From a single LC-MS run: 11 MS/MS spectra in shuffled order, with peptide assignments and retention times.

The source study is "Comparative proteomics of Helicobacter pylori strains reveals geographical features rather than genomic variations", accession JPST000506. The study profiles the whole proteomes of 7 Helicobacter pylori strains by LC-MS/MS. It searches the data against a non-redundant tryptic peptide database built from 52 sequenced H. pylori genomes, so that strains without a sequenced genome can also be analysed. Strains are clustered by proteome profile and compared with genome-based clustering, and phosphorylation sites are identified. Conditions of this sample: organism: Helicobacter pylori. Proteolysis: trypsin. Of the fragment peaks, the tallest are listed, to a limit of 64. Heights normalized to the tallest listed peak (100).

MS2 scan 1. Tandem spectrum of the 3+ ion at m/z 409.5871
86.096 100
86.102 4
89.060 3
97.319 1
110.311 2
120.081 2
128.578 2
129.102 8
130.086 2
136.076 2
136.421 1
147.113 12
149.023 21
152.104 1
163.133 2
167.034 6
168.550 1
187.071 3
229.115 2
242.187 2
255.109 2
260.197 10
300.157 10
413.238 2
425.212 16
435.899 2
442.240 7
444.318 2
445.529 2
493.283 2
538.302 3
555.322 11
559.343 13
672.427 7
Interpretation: KAQNLLDAILK
Match probability: 99%
Identified fragments: 86.096 L/I immonium | 129.102 y1-H2O | 130.086 y1-NH3 | 147.113 y1 | 187.071 internal DA | 229.115 internal LD | 242.187 y2-H2O | 260.197 y2 | 300.157 internal LDA | 413.238 internal LLDA | 425.212 b4-NH3 | 442.240 b4 | 444.318 y4 | 538.302 b5-NH3 | 555.322 b5 | 559.343 y5 | 672.427 y6
tR = 117.6 min

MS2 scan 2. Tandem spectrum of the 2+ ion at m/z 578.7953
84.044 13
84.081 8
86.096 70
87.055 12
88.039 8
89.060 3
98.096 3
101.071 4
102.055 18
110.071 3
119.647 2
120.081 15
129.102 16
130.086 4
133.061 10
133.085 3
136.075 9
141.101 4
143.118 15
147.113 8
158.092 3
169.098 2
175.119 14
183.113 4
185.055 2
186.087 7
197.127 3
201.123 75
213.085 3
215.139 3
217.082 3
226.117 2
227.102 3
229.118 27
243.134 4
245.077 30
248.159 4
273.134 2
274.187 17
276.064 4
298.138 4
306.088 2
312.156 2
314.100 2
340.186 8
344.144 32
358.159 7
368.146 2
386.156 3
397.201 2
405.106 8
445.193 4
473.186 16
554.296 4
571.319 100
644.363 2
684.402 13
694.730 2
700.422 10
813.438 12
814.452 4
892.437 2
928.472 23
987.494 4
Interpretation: DLDEIPAEVR
Match probability: 99%
Identified fragments: 84.044 E-H2O immonium | 86.096 L/I immonium | 88.039 a1 | 102.055 E immonium | 141.101 internal PA-CO | 158.092 y1-NH3 | 169.098 internal PA | 175.119 y1 | 201.123 a2 | 215.139 internal EI-CO | 217.082 internal DE-CO | 229.118 b2 | 243.134 internal EI | 245.077 internal DE | 274.187 y2 | 298.138 internal PAE | 340.186 internal EIP | 344.144 b3 | 358.159 internal LDE | 445.193 a4 | 473.186 b4 | 554.296 y5-NH3 | 571.319 y5 | 684.402 y6 | 813.438 y7 | 928.472 y8
tR = 36.4 min

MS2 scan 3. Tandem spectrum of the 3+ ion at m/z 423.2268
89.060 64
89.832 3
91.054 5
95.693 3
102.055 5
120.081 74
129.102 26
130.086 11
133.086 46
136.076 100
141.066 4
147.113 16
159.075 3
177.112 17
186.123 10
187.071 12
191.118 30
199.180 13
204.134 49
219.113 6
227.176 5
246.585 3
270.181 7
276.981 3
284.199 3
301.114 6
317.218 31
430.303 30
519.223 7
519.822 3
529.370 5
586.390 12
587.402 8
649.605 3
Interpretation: AFGENYGVLLGK
Match probability: 99%
Identified fragments: 102.055 E immonium | 120.081 F immonium | 129.102 y1-H2O | 130.086 y1-NH3 | 136.076 Y immonium | 147.113 y1 | 159.075 internal GE-CO | 186.123 y2-H2O | 187.071 internal GE | 191.118 a2 | 199.180 internal LL-CO | 204.134 y2 | 219.113 b2 | 227.176 internal LL | 270.181 internal GVL | 284.199 internal LLG | 301.114 internal GEN | 317.218 y3 | 430.303 y4 | 519.223 b5 | 529.370 y5 | 586.390 y6
tR = 90.0 min

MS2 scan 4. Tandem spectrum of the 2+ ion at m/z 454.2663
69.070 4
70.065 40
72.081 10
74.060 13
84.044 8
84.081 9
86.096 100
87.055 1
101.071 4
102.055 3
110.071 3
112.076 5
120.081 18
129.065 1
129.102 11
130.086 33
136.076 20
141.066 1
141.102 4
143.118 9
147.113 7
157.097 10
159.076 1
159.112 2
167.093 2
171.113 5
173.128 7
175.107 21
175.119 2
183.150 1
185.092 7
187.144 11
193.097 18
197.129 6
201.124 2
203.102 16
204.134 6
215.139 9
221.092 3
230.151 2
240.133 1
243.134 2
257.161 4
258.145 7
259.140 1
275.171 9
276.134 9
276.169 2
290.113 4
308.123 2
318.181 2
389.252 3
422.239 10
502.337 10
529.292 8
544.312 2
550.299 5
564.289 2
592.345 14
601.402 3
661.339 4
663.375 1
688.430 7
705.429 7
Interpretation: TTIGIFQK
Match probability: 99%
Identified fragments: 74.060 a1 | 84.044 Q-NH3 immonium | 84.081 K-NH3 immonium | 86.096 L/I immonium | 101.071 Q immonium | 120.081 F immonium | 129.102 y1-H2O | 130.086 y1-NH3 | 143.118 internal IG-CO | 147.113 y1 | 171.113 internal IG | 175.107 a2 | 185.092 b2-H2O | 187.144 internal TI-CO | 197.129 internal TI-H2O | 203.102 b2 | 215.139 internal TI | 257.161 y2-H2O | 258.145 y2-NH3 | 275.171 y2 | 276.134 internal FQ | 318.181 internal GIF | 422.239 y3 | 592.345 y5 | 705.429 y6
tR = 8.7 min

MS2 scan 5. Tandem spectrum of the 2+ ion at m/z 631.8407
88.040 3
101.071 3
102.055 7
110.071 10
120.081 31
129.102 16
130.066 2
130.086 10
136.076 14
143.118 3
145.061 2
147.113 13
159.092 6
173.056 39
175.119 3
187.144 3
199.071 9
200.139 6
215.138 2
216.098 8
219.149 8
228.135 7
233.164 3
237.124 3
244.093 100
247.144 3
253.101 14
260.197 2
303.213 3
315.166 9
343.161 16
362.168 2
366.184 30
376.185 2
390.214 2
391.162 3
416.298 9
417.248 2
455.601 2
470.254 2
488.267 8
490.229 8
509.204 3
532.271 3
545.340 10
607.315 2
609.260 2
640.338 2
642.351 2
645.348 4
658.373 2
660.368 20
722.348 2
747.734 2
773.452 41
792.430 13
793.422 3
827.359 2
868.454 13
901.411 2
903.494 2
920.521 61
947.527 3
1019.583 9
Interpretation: DGAVFLDEIRK
Match probability: 99%
Identified fragments: 88.040 a1 | 102.055 E immonium | 120.081 F immonium | 129.102 y1-H2O | 130.086 y1-NH3 | 145.061 a2 | 147.113 y1 | 173.056 b2 | 216.098 a3 | 219.149 internal VF-CO | 228.135 internal GAV | 244.093 b3 | 247.144 internal VF | 303.213 y2 | 315.166 a4 | 343.161 b4 | 376.185 internal FLD | 416.298 y3 | 490.229 b5 | 545.340 y4 | 642.351 y5-H2O | 660.368 y5 | 773.452 y6 | 903.494 y7-NH3 | 920.521 y7 | 1019.583 y8
tR = 60.3 min

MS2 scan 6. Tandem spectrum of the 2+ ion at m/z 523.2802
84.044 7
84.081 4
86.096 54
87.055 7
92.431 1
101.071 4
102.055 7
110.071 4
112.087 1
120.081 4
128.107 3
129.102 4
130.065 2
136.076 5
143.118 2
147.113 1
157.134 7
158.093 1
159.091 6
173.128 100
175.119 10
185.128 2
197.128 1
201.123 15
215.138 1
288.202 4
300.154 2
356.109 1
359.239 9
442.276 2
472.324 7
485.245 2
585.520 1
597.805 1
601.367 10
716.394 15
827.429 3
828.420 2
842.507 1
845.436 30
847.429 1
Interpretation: SIEDELALR
Match probability: 99%
Identified fragments: 84.044 E-H2O immonium | 86.096 L/I immonium | 102.055 E immonium | 112.087 R-NH3 immonium | 157.134 internal LA-CO | 158.093 y1-NH3 | 173.128 a2 | 175.119 y1 | 185.128 internal LA | 201.123 b2 | 288.202 y2 | 359.239 y3 | 472.324 y4 | 601.367 y5 | 716.394 y6 | 827.429 y7-H2O | 845.436 y7
tR = 61.8 min

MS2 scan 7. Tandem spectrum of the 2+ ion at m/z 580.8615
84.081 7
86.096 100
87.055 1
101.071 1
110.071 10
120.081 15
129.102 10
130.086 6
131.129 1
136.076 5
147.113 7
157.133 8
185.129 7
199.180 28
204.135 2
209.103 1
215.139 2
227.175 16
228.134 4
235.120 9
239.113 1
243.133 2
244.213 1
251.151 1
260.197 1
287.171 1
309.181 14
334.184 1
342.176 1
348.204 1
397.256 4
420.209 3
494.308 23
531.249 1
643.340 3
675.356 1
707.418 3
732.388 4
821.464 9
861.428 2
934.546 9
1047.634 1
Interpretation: ILLNNVPHIK
Match probability: 99%
Identified fragments: 84.081 K-NH3 immonium | 86.096 L/I immonium | 87.055 N immonium | 110.071 H immonium | 129.102 y1-H2O | 130.086 y1-NH3 | 147.113 y1 | 199.180 a2 | 227.175 b2 | 228.134 internal LN | 235.120 internal PH | 251.151 internal HI | 260.197 y2 | 342.176 internal LNN | 348.204 internal PHI | 397.256 y3 | 494.308 y4 | 707.418 y6 | 821.464 y7 | 934.546 y8 | 1047.634 y9
tR = 12.8 min

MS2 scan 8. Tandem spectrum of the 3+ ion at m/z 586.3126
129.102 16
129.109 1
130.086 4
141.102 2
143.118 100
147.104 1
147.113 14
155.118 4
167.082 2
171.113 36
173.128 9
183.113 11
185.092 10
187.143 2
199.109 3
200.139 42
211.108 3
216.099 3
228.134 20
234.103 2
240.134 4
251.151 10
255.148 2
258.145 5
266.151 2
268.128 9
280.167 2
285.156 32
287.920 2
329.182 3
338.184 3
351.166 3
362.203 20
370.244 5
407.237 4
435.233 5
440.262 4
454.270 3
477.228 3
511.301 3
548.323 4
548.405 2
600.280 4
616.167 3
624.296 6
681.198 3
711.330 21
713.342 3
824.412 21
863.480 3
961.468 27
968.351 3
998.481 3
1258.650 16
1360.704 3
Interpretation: GLNITPSIHLSFDSQK
Match probability: 99%
Identified fragments: 129.102 y1-H2O | 130.086 y1-NH3 | 143.118 a2 | 147.113 y1 | 167.082 internal PS-H2O | 171.113 b2 | 185.092 internal PS | 199.109 internal TP | 200.139 internal LN-CO | 216.099 internal SQ | 228.134 internal LN | 251.151 internal IH | 258.145 y2-NH3 | 268.128 b3-NH3 | 285.156 b3 | 329.182 internal NIT | 338.184 internal SIH | 362.203 y3 | 435.233 internal PSIH | 477.228 y4 | 624.296 y5 | 711.330 y6 | 824.412 y7 | 961.468 y8 | 1258.650 y11
tR = 110.6 min

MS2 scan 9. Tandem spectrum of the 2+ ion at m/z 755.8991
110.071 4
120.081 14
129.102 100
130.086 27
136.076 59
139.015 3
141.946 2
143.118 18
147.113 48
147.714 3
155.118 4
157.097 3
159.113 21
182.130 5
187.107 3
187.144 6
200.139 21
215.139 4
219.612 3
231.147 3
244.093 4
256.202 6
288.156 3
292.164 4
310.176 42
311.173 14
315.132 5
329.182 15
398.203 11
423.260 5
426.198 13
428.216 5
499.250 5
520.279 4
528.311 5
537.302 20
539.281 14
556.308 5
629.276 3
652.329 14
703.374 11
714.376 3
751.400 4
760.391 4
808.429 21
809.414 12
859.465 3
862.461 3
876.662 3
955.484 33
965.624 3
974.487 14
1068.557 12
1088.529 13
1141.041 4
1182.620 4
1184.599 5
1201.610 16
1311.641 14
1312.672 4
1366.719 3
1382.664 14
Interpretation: KAENLFGVDNLYK
Match probability: 99%
Identified fragments: 120.081 F immonium | 129.102 y1-H2O | 130.086 y1-NH3 | 136.076 Y immonium | 147.113 y1 | 157.097 internal GV | 182.130 b2-H2O | 200.139 b2 | 244.093 internal EN | 292.164 y2-H2O | 310.176 y2 | 311.173 b3-H2O | 315.132 internal AEN | 329.182 b3 | 423.260 y3 | 426.198 b4-NH3 | 428.216 internal AENL | 520.279 y4-NH3 | 528.311 a5 | 537.302 y4 | 539.281 b5-NH3 | 556.308 b5 | 652.329 y5 | 703.374 b6 | 751.400 y6 | 760.391 b7 | 808.429 y7 | 859.465 b8 | 955.484 y8 | 974.487 b9 | 1068.557 y9 | 1088.529 b10 | 1182.620 y10 | 1184.599 b11-NH3 | 1201.610 b11 | 1311.641 y11
tR = 71.1 min

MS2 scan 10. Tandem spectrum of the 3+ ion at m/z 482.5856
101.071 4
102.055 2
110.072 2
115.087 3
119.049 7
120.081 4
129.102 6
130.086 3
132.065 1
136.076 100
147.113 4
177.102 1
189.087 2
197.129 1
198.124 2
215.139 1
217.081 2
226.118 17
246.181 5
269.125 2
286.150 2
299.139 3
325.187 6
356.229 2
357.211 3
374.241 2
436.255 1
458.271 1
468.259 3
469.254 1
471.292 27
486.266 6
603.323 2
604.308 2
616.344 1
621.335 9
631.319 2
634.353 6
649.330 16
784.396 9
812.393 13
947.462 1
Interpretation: ERLSYYYPQVK
Match probability: 99%
Identified fragments: 101.071 Q immonium | 102.055 a1 | 129.102 y1-H2O | 130.086 y1-NH3 | 136.076 Y immonium | 147.113 y1 | 198.124 internal PQ-CO | 226.118 internal PQ | 246.181 y2 | 269.125 b2-NH3 | 286.150 b2 | 325.187 internal PQV | 356.229 y3-H2O | 357.211 y3-NH3 | 374.241 y3 | 458.271 a4 | 468.259 b4-H2O | 471.292 y4 | 486.266 b4 | 621.335 a5 | 631.319 b5-H2O | 634.353 y5 | 649.330 b5 | 784.396 a6 | 812.393 b6
tR = 4.5 min

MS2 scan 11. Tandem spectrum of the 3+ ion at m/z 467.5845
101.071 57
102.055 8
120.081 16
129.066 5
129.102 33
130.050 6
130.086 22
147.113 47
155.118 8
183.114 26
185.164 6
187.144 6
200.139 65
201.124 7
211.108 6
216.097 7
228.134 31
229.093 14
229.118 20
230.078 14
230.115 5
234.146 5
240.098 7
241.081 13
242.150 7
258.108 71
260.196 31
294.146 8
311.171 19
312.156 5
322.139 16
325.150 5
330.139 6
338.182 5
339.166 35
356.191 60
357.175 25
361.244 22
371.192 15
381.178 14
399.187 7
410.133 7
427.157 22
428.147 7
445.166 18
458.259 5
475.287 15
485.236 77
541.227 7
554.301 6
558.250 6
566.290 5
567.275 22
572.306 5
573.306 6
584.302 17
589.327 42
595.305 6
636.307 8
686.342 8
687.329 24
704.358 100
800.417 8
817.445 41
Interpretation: NLQEVLDNNTLK
Match probability: 99%
Identified fragments: 101.071 Q immonium | 102.055 E immonium | 129.102 y1-H2O | 130.086 y1-NH3 | 147.113 y1 | 200.139 a2 | 201.124 internal EV-CO | 211.108 b2-NH3 | 216.097 internal NT | 228.134 b2 | 229.093 internal NN | 229.118 internal EV | 230.078 internal DN | 230.115 internal QE-CO | 240.098 internal QE-H2O | 242.150 internal LQ | 258.108 internal QE | 260.196 y2 | 330.139 internal NNT | 338.182 b3-H2O | 339.166 b3-NH3 | 356.191 b3 | 357.175 internal QEV | 361.244 y3 | 371.192 internal LQE | 445.166 internal DNNT | 458.259 y4-NH3 | 475.287 y4 | 485.236 b4 | 566.290 b5-H2O | 567.275 b5-NH3 | 572.306 y5-NH3 | 584.302 b5 | 589.327 y5 | 686.342 y6-H2O | 687.329 y6-NH3 | 704.358 y6 | 800.417 y7-NH3 | 817.445 y7
tR = 65.8 min